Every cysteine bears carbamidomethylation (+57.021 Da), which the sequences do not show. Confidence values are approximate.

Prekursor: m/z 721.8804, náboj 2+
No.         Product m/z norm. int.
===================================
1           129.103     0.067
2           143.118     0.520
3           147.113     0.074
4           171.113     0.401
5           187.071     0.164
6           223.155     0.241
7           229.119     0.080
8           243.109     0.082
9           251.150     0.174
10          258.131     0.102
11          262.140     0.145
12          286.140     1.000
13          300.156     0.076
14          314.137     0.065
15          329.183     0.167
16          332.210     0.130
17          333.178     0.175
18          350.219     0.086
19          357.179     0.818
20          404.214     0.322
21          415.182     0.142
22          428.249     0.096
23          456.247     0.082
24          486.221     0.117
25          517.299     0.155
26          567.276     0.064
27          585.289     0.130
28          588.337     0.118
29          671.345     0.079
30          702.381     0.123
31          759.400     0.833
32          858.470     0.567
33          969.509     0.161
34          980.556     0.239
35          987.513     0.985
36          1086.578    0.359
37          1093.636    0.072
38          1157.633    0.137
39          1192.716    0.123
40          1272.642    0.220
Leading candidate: AVDAVEVGNALAADK
Conf.: confident
Not ruled out: nothing close
Mods: none
Molecular formula: C61H103N17O23
Error: +3.4 ppm
Explained intensity: 84%
Bond coverage: 13 of 14
Protein match: DUF2291 domain-containing protein (BruAb2_0370, Q578Y3)
Residues: 75-89
Species: Brucella abortus
Measured neutral mass: 1441.746 Da
Fragment ions: 286.140 b3, 987.513 y10, 759.400 y8, 357.179 b4, 858.470 y9, 143.118 a2, 171.113 b2, 1086.578 y11, 404.214 y4, 1272.642 y13, 333.178 y3, 329.183 a4, 187.071 int. DA, 969.509 y10-H2O, 517.299 y5, 262.140 y2, 415.182 int. DAVE, 585.289 b6, 702.381 y7, 588.337 y6, 428.249 a5, 243.109 int. GNA, 456.247 b5, 229.119 int. VE, 300.156 int. AVE, 147.113 y1, 129.103 y1-H2O, 567.276 b6-H2O

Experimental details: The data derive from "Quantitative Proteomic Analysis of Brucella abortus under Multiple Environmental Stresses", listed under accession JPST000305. This one is from Brucella abortus. Recorded for this sample: strain: 104-M; material: cells. Protein digestion was performed with trypsin. Note that the instrument was Q Exactive.